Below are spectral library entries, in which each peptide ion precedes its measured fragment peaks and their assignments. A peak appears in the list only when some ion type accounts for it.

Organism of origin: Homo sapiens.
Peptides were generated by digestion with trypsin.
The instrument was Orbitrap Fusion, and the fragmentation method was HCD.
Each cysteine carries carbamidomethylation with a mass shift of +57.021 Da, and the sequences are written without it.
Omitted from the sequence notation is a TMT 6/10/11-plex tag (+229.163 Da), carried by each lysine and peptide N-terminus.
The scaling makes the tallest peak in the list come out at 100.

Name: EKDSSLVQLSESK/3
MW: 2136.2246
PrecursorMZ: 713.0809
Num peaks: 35
217.081 4 int. SE
228.134 6 int. VQ
230.170 88 whole tag
359.209 6 b1
376.275 34 y1
416.251 55 b3++
451.757 4 y6-H2O++
459.767 11 b4++
463.307 48 y2
494.279 7 b5-H2O++
503.283 63 b5++
550.825 7 b6-H2O++
559.825 88 b6++
574.337 5 y3-H2O
592.348 30 y3
609.360 67 b7++
661.371 5 y4-H2O
673.388 73 b8++
679.381 100 y4
729.930 8 b9++
774.455 5 y5-H2O
792.464 53 y5
831.502 10 b3
902.508 8 y6-H2O
903.500 19 y6-NH3
918.529 5 b4
920.522 34 y6
977.562 8 a5
1005.563 15 b5
1019.589 14 y7
1090.648 14 a6
1118.643 21 b6
1217.709 19 b7
1306.732 6 y10
1345.765 9 b8
Assignment confidence: firm